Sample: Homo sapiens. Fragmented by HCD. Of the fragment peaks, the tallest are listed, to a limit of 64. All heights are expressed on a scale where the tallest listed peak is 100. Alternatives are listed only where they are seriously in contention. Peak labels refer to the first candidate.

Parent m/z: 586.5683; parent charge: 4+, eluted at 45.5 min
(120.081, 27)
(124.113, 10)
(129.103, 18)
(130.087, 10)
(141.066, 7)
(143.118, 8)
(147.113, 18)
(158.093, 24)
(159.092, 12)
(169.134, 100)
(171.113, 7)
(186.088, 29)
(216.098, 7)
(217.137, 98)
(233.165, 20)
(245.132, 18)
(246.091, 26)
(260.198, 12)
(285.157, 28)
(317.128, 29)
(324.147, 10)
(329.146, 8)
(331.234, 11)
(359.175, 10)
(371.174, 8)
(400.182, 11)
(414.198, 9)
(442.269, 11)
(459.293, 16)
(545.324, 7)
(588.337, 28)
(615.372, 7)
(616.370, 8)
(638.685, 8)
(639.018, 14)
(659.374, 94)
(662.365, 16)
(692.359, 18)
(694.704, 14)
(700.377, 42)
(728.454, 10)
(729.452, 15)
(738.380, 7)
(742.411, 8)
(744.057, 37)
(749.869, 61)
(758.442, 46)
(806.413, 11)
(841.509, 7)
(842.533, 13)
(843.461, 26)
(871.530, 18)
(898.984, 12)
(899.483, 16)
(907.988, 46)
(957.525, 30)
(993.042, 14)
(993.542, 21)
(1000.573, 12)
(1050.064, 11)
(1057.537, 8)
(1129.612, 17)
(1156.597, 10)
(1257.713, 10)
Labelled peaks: y1 +K (147.113) | y2 +L (260.198) | y3 +A (331.234) | y4 +Q (459.293) | y5 +E (588.337) | y6 +A (659.374) | y7 +V (758.442) | y8 +L (871.530) | y9 +E (1000.573) | y10 +E (1129.612) | y11 +K (1257.713) | y14++ +WNK (843.461) | y15++ +E (907.988) | y16++ +V (957.525) | y16+++ (638.685) | y17++ +A (993.042) | y17+++ (662.365) | y18++ +N (1050.064) | y18+++ (700.377) | y19+++ +M (744.057) | b2 +IM (245.132) | b3 +N (359.175) | y1-H2O (129.103) | y1-NH3 (130.087) | y4-NH3 (442.269) | y15-H2O++ (898.984) | y15-NH3++ (899.483) | a2 (217.137) | AV-CO internal (143.118) | NA-CO internal (158.093) | AV internal (171.113) | NA internal (186.088) | MN internal (246.091) | NAV internal (285.157) | MNA internal (317.128) | AEQ internal (329.146) | AEQA internal (400.182) | NAVE internal (414.198) | immonium W (159.092) | y16+++ iso1 (639.018) | y17++ iso1 (993.542)
Assignment: IMNAVEWNKKEELVAEQALK
Probability correct: 0.99
PTMs: none; Formula: C104H171N27O32S; Monoisotopic mass: 2342.2304 Da; Protein's organism: Homo sapiens